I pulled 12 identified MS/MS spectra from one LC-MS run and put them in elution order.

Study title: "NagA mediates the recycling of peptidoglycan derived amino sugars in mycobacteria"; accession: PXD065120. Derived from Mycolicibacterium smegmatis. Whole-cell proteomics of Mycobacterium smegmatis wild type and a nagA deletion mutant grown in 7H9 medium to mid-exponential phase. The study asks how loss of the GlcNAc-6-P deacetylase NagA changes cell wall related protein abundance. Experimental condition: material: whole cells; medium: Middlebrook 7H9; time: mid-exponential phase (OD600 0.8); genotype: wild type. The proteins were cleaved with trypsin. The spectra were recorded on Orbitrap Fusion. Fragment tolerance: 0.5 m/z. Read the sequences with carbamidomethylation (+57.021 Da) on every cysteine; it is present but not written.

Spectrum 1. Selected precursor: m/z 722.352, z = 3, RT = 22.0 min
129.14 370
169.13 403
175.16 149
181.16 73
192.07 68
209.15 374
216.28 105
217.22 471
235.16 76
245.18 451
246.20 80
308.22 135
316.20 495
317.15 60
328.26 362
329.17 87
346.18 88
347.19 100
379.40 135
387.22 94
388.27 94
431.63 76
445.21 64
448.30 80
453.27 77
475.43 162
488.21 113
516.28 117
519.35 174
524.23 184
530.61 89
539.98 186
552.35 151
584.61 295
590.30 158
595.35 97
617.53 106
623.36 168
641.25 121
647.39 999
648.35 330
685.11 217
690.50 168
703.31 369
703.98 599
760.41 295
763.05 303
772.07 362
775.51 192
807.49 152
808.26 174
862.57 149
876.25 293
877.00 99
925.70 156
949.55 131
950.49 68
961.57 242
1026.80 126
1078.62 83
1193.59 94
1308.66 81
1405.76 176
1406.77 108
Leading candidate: LMAVHAHPDDESSKGAATTAR
Posterior probability: 0.99
Formula: C89H145N29O32S
Calculated mass: 2164.0331 Da
Precursor neutral mass: 2164.034 Da
Assigned peaks: 175.16 y(1) | 217.22 a(2) | 245.18 b(2) | 246.20 y(2) | 316.20 b(3) | 347.19 y(3) | 388.27 y(8)++ | 448.30 y(4) | 475.43 y(10)++ | 519.35 y(5) | 539.98 y(11)++ | 552.35 b(5) | 584.61 y(17)+++ | 590.30 y(6) | 595.35 a(6) | 617.53 y(18)+++ | 623.36 b(6) | 647.39 y(7) | 648.35 y(7) iso1 | 703.31 y(14)++ | 760.41 b(7) | 763.05 y(15)-H2O++ | 772.07 y(15)++ | 775.51 y(8) | 807.49 y(16)++ | 862.57 y(9) | 876.25 y(17)++ | 925.70 y(18)++ | 949.55 y(10) | 950.49 y(10) iso1 | 1026.80 y(20)++ | 1078.62 y(11) | 1193.59 y(12) | 1308.66 y(13) | 1405.76 y(14) | 1406.77 y(14) iso1

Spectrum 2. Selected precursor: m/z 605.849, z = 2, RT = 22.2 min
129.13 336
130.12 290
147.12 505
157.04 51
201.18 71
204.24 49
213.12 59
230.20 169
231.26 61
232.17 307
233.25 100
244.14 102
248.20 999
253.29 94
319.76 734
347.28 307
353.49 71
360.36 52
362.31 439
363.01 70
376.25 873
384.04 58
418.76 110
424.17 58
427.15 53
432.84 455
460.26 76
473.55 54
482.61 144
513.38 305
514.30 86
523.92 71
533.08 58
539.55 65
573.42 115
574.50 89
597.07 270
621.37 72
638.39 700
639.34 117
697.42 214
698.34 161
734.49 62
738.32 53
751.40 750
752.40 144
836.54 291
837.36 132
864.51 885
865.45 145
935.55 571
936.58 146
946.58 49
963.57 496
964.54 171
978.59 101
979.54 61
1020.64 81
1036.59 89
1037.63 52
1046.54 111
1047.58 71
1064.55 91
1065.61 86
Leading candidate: RAHGTDIIVTK
Posterior probability: 0.99
Formula: C52H91N17O16
Calculated mass: 1209.6830 Da
Precursor neutral mass: 1209.683 Da
Assigned peaks: 129.13 a(1) | 147.12 y(1) | 230.20 y(2)-H2O | 248.20 y(2) | 319.76 b(6)++ | 347.28 y(3) | 376.25 b(7)++ | 432.84 b(8)++ | 460.26 y(4) | 573.42 y(5) | 597.07 parent-H2O++ | 621.37 b(6)-NH3 | 638.39 b(6) | 639.34 b(6) iso1 | 734.49 b(7)-NH3 | 751.40 b(7) | 752.40 b(7) iso1 | 836.54 a(8) | 864.51 b(8) | 865.45 b(8) iso1 | 946.58 b(9)-NH3 | 963.57 b(9) | 964.54 b(9) iso1 | 1036.59 y(10)-H2O or a(10) | 1046.54 b(10)-H2O | 1064.55 b(10)

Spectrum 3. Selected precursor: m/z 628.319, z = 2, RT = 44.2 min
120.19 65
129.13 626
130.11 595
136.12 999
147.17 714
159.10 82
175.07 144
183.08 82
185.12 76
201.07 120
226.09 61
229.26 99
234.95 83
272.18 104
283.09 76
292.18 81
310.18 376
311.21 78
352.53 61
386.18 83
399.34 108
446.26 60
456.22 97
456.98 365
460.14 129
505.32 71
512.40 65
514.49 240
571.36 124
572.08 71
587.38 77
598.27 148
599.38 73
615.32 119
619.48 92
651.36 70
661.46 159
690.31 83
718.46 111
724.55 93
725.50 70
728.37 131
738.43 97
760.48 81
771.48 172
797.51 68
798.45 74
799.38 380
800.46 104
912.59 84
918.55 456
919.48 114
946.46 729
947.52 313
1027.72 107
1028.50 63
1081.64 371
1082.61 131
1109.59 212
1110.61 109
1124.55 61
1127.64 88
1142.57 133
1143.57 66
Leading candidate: LDDDRLAFYK
Posterior probability: 0.99
Formula: C57H86N14O18
Calculated mass: 1254.6245 Da
Precursor neutral mass: 1254.623 Da
Assigned peaks: 120.19 Imm-F | 129.13 y(1)-H2O | 136.12 Imm-Y | 147.17 y(1) | 201.07 a(2) | 229.26 b(2) | 292.18 y(2)-H2O | 310.18 y(2) | 399.34 y(6)++ | 456.98 y(7)++ | 505.32 y(8)-H2O++ | 514.49 y(8)++ | 572.08 y(9)++ | 587.38 a(5) | 598.27 b(5)-NH3 | 599.38 b(5)-NH3 iso1 | 615.32 b(5) | 619.48 parent-H2O++ | 728.37 b(6) | 797.51 y(6) | 799.38 b(7) | 800.46 b(7) iso1 | 912.59 y(7) | 946.46 b(8) | 947.52 b(8) iso1 | 1109.59 b(9) | 1110.61 b(9) iso1 | 1124.55 y(9)-H2O | 1142.57 y(9) | 1143.57 y(9) iso1

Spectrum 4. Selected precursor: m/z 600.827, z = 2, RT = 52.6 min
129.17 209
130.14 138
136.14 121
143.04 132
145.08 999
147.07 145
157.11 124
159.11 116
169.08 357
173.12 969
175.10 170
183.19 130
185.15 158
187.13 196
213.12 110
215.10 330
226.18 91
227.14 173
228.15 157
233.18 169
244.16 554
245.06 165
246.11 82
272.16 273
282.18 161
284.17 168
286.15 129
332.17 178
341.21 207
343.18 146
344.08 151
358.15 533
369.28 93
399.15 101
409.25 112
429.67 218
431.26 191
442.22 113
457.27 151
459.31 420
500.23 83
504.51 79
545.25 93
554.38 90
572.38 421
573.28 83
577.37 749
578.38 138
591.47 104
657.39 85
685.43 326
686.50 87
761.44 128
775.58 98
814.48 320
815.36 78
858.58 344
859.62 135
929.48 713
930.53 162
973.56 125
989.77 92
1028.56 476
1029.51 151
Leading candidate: TAVDELLTNPK
Posterior probability: 0.99
Formula: C52H89N13O19
Calculated mass: 1199.6398 Da
Precursor neutral mass: 1199.639 Da
Assigned peaks: 129.17 y(1)-H2O | 145.08 a(2) | 147.07 y(1) | 173.12 b(2) | 226.18 y(2)-H2O | 227.14 y(2)-NH3 | 244.16 y(2) or a(3) | 272.16 b(3) | 341.21 y(3)-NH3 | 343.18 y(6)++ | 358.15 y(3) | 369.28 b(4)-H2O | 442.22 y(4)-NH3 | 459.31 y(4) | 554.38 y(5)-H2O | 572.38 y(5) | 573.28 y(5) iso1 | 685.43 y(6) | 686.50 y(6) iso1 | 814.48 y(7) | 815.36 y(7) iso1 | 929.48 y(8) | 930.53 y(8) iso1 | 1028.56 y(9) | 1029.51 y(9) iso1

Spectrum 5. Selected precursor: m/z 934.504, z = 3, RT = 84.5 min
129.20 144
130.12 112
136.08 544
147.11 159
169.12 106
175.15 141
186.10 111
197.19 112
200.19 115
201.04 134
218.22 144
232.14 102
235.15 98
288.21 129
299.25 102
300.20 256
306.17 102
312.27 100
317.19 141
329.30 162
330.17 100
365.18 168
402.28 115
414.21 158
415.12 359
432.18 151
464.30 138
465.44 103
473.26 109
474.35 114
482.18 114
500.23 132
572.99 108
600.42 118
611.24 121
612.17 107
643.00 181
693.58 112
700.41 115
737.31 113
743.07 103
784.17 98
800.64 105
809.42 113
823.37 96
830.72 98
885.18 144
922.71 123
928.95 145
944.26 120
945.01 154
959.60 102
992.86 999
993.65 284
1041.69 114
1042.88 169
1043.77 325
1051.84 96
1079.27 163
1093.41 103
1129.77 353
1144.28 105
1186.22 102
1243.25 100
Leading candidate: QGMDLTATPPVAVAGHSQGVLAVQALAAK
Posterior probability: 0.90
Formula: C122H205N35O38S
Calculated mass: 2800.4905 Da
Precursor neutral mass: 2800.490 Da
Assigned peaks: 147.11 y(1) | 169.12 b(2)-NH3 | 186.10 b(2) | 200.19 y(2)-H2O | 218.22 y(2) | 299.25 b(3)-H2O | 300.20 b(3)-NH3 | 317.19 b(3) | 402.28 y(4) | 414.21 b(4)-H2O | 415.12 b(4)-NH3 | 432.18 b(4) | 473.26 y(5) | 700.41 y(7) | 944.26 y(20)++ | 959.60 b(20)++ | 992.86 y(21)++ | 1051.84 b(22)++ | 1243.25 y(26)++

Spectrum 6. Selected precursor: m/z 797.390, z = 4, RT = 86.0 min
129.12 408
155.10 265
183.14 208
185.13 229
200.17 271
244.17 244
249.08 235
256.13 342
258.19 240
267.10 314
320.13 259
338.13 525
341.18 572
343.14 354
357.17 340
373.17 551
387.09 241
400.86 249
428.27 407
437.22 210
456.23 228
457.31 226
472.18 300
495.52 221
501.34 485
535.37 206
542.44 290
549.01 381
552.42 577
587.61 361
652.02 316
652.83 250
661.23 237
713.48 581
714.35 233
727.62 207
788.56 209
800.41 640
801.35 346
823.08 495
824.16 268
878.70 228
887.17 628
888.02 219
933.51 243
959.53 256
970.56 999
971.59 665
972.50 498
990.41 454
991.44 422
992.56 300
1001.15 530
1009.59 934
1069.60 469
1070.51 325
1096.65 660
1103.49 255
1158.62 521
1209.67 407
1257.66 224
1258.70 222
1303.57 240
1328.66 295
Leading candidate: QACDFRDNLAELNDAGLDVVGISPDKPEK
Posterior probability: 0.90
Formula: C135H216N38O49S
Calculated mass: 3185.5299 Da
Precursor neutral mass: 3185.531 Da
Assigned peaks: 129.12 y(1)-H2O | 183.14 b(2)-NH3 | 200.17 b(2) | 258.19 y(2)-H2O | 343.14 b(3)-NH3 | 357.17 y(6)++ | 373.17 y(3) | 400.86 y(7)++ | 501.34 y(4) | 535.37 y(10)++ | 713.48 y(6) | 714.35 y(6) iso1 | 727.62 y(14)++ | 800.41 y(7) | 801.35 y(7) iso1 | 970.56 y(9) | 971.59 y(9) iso1 | 1001.15 b(18)-H2O++ | 1069.60 y(10) | 1070.51 y(10) iso1 | 1103.49 b(9)-NH3 | 1303.57 b(11)-NH3

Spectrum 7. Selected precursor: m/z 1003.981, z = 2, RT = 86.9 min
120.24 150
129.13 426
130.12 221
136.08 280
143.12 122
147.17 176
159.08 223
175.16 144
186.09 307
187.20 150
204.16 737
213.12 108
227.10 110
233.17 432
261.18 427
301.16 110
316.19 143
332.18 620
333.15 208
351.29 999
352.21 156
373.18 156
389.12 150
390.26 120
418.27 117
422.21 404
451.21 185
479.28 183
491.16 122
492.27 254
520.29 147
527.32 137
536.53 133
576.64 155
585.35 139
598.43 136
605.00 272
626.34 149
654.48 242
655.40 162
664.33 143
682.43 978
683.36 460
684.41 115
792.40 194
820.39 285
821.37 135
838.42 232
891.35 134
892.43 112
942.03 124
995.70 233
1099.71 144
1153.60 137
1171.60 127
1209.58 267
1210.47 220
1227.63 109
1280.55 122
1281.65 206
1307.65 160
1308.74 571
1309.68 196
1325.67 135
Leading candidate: QGFGFYHANFGVPYAFGK
Posterior probability: 0.99
Formula: C99H127N23O23
Calculated mass: 2005.9475 Da
Precursor neutral mass: 2005.947 Da
Assigned peaks: 129.13 y(1)-H2O | 136.08 Imm-Y | 147.17 y(1) | 186.09 b(2) | 204.16 y(2) | 316.19 b(3)-NH3 | 351.29 y(3) | 352.21 y(3) iso1 | 373.18 b(4)-NH3 | 422.21 y(4) | 520.29 b(5)-NH3 | 585.35 y(5) | 654.48 y(12)++ or b(12)-H2O++ | 664.33 y(6)-H2O | 682.43 y(6) | 683.36 y(6) iso1 | 820.39 b(7)-NH3 or y(8)-H2O | 838.42 y(8) | 891.35 b(8)-NH3 | 1099.71 y(10) | 1153.60 y(11)-NH3 | 1209.58 b(11)-NH3 | 1210.47 b(11)-NH3 iso1 | 1307.65 y(12) | 1325.67 b(12)

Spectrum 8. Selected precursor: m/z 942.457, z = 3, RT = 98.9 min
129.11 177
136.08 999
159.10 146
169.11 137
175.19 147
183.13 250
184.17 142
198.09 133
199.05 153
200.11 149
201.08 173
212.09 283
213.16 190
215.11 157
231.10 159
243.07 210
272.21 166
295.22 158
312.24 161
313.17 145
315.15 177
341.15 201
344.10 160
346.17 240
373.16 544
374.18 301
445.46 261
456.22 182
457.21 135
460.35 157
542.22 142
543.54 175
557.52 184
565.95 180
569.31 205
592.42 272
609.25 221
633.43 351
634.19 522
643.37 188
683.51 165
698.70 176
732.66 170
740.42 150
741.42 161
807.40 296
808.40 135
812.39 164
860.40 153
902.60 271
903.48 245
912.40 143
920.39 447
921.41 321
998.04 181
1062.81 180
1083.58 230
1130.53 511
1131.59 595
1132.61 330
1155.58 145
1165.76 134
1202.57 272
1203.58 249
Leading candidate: NPEYSDTLYVTELVAPNTVNTMPEK
Posterior probability: 0.90
Formula: C124H193N29O44S
Calculated mass: 2824.3477 Da
Precursor neutral mass: 2824.349 Da
Assigned peaks: 129.11 y(1)-H2O | 136.08 Imm-Y | 212.09 b(2) | 341.15 b(3) | 373.16 y(3) | 460.35 y(8)++ | 565.95 y(10)++ | 807.40 b(7) | 808.40 b(7) iso1 | 920.39 b(8) | 921.41 b(8) iso1 | 1083.58 b(9) | 1130.53 y(10)

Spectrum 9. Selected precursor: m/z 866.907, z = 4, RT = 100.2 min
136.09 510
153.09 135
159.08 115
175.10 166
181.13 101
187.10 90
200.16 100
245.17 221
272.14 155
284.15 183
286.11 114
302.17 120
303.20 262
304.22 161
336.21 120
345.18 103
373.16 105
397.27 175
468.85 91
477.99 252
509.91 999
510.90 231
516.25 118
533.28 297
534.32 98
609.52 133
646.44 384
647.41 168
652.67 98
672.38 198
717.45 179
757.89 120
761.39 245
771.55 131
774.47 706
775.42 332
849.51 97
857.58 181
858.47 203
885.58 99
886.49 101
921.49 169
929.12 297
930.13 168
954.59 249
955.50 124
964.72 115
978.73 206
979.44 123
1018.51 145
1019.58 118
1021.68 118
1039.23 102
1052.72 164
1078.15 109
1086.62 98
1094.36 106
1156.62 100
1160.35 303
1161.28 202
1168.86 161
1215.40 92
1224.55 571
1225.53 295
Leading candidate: YGDATLVDHLAYDGLHDVFTDQPM(ox)GALTEQR
Posterior probability: 0.90
Formula: C151H226N40O52S
Calculated mass: 3463.5990 Da
Precursor neutral mass: 3463.599 Da
Assigned peaks: 136.09 Imm-Y | 175.10 y(1) | 303.20 y(2) | 336.21 b(3) | 509.91 y(9)++ | 516.25 y(4)-NH3 | 533.28 y(4) | 534.32 y(4) iso1 | 646.44 y(5) | 647.41 y(5) iso1 | 717.45 y(6) | 774.47 y(7) | 775.42 y(7) iso1 | 921.49 y(8) | 929.12 b(17)++ | 978.73 b(18)++ or y(17)-H2O++ | 1018.51 y(9) | 1019.58 y(9) iso1 | 1156.62 b(11) | 1160.35 b(21)++ | 1224.55 b(22)++

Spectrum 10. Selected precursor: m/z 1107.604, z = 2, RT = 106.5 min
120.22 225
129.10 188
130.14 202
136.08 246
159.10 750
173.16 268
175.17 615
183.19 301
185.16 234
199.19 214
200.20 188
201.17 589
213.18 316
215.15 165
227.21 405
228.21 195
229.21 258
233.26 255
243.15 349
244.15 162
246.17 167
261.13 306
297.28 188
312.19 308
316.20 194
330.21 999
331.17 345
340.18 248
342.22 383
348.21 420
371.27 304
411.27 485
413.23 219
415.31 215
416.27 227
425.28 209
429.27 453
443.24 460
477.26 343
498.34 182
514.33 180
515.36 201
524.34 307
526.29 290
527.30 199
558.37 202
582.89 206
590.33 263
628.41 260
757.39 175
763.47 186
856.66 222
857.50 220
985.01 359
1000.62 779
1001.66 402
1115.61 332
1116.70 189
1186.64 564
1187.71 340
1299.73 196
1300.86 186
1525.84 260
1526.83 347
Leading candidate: LFSLEVPEIADGSVEIVAVAR
Posterior probability: 0.99
Formula: C100H164N24O32
Calculated mass: 2213.1943 Da
Precursor neutral mass: 2213.193 Da
Assigned peaks: 120.22 Imm-F | 175.17 y(1) | 229.21 y(2)-NH3 | 233.26 a(2) | 243.15 b(2)-H2O | 246.17 y(2) | 261.13 b(2) | 330.21 b(3)-H2O | 348.21 b(3) | 416.27 y(4) | 443.24 b(4)-H2O | 498.34 y(5)-NH3 | 515.36 y(5) | 558.37 y(11)++ | 590.33 b(5) | 628.41 y(6) | 757.39 y(7) | 763.47 y(15)++ | 856.66 y(8) | 1000.62 y(10) | 1001.66 y(10) iso1 | 1115.61 y(11) | 1116.70 y(11) iso1 | 1186.64 y(12) | 1187.71 y(12) iso1 | 1299.73 y(13) | 1300.86 y(13) iso1 | 1525.84 y(15)

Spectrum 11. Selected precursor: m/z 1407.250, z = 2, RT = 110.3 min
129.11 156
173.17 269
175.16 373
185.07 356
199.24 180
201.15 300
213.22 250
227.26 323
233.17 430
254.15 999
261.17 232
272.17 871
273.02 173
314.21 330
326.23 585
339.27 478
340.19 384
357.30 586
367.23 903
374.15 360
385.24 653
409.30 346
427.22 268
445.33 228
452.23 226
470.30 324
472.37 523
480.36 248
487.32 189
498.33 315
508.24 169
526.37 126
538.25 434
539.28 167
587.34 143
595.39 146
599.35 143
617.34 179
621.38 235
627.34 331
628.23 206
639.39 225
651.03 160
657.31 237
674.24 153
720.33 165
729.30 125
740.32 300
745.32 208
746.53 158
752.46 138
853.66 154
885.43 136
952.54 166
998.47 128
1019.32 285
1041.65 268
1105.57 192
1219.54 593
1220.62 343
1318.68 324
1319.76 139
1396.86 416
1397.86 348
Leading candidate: LASLLPDPLDTVFLVNSGSEASDLALR
Posterior probability: 0.99
Formula: C125H205N31O42
Calculated mass: 2812.4858 Da
Precursor neutral mass: 2812.485 Da
Assigned peaks: 175.16 y(1) | 185.07 b(2) | 254.15 b(3)-H2O | 272.17 b(3) | 357.30 a(4) | 367.23 b(4)-H2O | 385.24 b(4) | 470.30 a(5) | 472.37 y(4) | 480.36 b(5)-H2O | 498.33 b(5) | 587.34 y(5) | 595.39 b(6) | 651.03 y(13)-H2O++ | 657.31 y(6)-NH3 | 674.24 y(6) | 745.32 y(7) | 1105.57 y(11) | 1219.54 y(12) | 1220.62 y(12) iso1 | 1318.68 y(13) | 1319.76 y(13) iso1

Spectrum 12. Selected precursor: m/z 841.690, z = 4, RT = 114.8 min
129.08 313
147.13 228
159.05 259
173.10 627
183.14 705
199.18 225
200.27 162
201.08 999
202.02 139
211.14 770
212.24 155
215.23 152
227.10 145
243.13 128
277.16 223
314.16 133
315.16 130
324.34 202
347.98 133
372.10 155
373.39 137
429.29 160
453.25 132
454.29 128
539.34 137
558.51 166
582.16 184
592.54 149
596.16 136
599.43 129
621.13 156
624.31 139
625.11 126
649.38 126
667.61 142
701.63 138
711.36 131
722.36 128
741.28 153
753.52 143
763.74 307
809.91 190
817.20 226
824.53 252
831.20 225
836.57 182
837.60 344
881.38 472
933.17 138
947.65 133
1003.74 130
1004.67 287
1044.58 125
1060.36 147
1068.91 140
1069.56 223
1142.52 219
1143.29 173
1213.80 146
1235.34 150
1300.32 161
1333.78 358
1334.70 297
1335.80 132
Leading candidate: AELPLIEEWFEFVGEKLPTGLKDEFDALK
Posterior probability: 0.99
Formula: C159H239N33O47
Calculated mass: 3362.7326 Da
Precursor neutral mass: 3362.731 Da
Assigned peaks: 129.08 y(1)-H2O | 147.13 y(1) | 159.05 Imm-W | 173.10 a(2) | 183.14 b(2)-H2O | 201.08 b(2) | 243.13 y(2)-NH3 | 314.16 b(3) | 429.29 y(4)-NH3 | 667.61 y(12)++ | 722.36 y(6) | 831.20 b(14)++ | 881.38 y(16)++ | 947.65 y(24)+++ or y(8)-H2O | 1068.91 y(19)++ | 1142.52 y(20)++ | 1235.34 y(21)++ | 1333.78 y(12) | 1334.70 y(12) iso1